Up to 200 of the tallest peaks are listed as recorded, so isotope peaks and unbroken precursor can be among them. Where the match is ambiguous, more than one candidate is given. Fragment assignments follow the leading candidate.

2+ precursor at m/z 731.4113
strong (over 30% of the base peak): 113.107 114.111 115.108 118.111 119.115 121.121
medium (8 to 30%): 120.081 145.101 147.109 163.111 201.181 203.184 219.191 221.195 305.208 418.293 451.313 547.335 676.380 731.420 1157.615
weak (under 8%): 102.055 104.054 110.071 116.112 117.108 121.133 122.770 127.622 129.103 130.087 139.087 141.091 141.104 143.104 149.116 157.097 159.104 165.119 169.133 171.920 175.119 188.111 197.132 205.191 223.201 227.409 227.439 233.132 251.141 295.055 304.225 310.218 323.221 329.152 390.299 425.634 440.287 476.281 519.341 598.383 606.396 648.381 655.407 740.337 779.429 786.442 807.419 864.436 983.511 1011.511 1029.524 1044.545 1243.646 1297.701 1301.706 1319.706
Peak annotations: 451.313 y1 +K[iTRAQ8plex], 598.383 y2 +F, 655.407 y3 +G, 786.442 y4 +M, 1044.545 y6 +EE, 418.293 b1 +[iTRAQ8plex]-L, 547.335 b2 +E, 676.380 b3 +E, 807.419 b4 +M, 864.436 b5 +G, 1011.511 b6 +F, 390.299 a1, 519.341 a2, 648.381 a3, 779.429 a4, 983.511 a6, 102.055 imm. E, 104.054 imm. M, 113.107 reporter ion, 114.111 reporter ion, 115.108 reporter ion, 116.112 reporter ion, 117.108 reporter ion, 118.111 reporter ion, 119.115 reporter ion, 121.121 reporter ion
Match: [iTRAQ8plex]-LEEMGFK[iTRAQ8plex]
Confidence: almost certain, 99%
Other candidates: -
Molecular formula: C52[13C]14H108N14[15N]2O18S
Monoisotopic mass: 1460.8159 Da
Matched intensity: 65%
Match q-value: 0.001

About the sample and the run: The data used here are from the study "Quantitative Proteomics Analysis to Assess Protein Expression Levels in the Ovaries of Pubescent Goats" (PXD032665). The sample was prepared from Capra hircus. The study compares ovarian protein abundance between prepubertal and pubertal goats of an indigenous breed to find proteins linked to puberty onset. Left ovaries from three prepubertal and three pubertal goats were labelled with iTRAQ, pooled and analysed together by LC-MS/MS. Experimental condition: strain: Anhui white goat; material: ovary; itraq mix: prepubertal and pubertal ovaries. Proteins were subjected to digestion with trypsin. Spectra were acquired on Q Exactive HF.